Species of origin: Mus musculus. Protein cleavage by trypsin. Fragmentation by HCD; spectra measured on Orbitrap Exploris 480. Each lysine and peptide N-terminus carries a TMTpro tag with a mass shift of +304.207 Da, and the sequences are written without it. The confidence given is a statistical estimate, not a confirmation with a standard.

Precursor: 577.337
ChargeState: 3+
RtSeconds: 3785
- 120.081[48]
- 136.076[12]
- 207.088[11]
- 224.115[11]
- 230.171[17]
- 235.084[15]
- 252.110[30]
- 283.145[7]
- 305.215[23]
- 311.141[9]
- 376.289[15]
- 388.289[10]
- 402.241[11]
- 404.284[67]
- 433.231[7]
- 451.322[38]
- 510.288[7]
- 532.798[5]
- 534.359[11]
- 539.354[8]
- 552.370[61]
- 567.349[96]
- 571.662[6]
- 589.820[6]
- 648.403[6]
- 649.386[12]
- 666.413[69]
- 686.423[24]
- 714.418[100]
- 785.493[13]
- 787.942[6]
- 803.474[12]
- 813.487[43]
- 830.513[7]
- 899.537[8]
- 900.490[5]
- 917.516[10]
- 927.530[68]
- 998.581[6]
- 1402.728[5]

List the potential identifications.
VYFVNHNTK, probability 0.99

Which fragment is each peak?
714.418 -> b3 | 567.349 -> b2 | 666.413 -> y3 | 927.530 -> b5 | 404.284 -> b1 | 552.370 -> y2 | 120.081 -> imm. F | 813.487 -> b4 | 451.322 -> y1 | 252.110 -> internal NH | 686.423 -> a3 | 305.215 -> intact tag | 376.289 -> a1 | 785.493 -> a4 | 803.474 -> y4 | 649.386 -> y3-17 | 136.076 -> imm. Y | 402.241 -> y4^2+ | 224.115 -> internal NH-28 | 534.359 -> y2-18 | 917.516 -> y5 | 311.141 -> internal YF | 899.537 -> a5 | 539.354 -> a2 | 283.145 -> internal YF-28 | 571.662 -> p-17^3+ | 998.581 -> y6-18 | 589.820 -> b7^2+ | 648.403 -> y3-18 | 900.490 -> y5-17 | 532.798 -> b6^2+

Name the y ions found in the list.
y1, y2, y3, y4 and y5.

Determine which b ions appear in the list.
b1, b2, b3, b4, b5, b6 and b7.

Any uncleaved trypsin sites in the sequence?
No missed sites.

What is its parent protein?
NEDD4-like E3 ubiquitin-protein ligase WWP1 (Wwp1, Q8BZZ3), residues 468 to 476.